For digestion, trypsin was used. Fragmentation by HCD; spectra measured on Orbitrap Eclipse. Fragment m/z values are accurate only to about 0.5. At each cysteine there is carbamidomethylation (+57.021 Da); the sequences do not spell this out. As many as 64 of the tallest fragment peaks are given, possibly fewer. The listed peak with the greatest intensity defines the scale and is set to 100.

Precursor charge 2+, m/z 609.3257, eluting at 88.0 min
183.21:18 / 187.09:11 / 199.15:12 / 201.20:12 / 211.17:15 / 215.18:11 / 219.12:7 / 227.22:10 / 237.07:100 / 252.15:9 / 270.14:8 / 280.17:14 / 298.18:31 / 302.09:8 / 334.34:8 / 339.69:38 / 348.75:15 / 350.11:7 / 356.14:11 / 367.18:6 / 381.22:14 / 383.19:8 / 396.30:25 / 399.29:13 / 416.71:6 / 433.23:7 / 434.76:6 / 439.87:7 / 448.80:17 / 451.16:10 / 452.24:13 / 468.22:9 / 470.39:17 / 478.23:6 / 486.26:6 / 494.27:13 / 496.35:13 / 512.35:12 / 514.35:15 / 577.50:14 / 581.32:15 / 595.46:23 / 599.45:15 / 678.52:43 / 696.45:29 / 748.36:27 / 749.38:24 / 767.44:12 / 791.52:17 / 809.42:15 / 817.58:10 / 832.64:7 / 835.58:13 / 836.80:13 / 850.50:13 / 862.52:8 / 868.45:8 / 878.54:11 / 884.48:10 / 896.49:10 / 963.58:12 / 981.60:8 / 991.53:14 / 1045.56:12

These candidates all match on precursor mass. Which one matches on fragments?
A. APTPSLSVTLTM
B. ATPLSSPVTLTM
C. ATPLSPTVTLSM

C (ATPLSPTVTLSM). Ion matches (b and y): 2 for A, 6 for B and 12 for C.

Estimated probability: 99%
Matched peaks: 219.12: y2-H2O, 237.07: y2, 252.15: b3-H2O, 270.14: b3, 350.11: y3, 383.19: b4, 433.23: y4-H2O, 451.16: y4, 452.24: b5-H2O, 470.39: b5, 748.36: y7, 767.44: b8, 835.58: y8, 850.50: b9-H2O, 868.45: b9, 963.58: b10-H2O, 981.60: b10, 1045.56: y10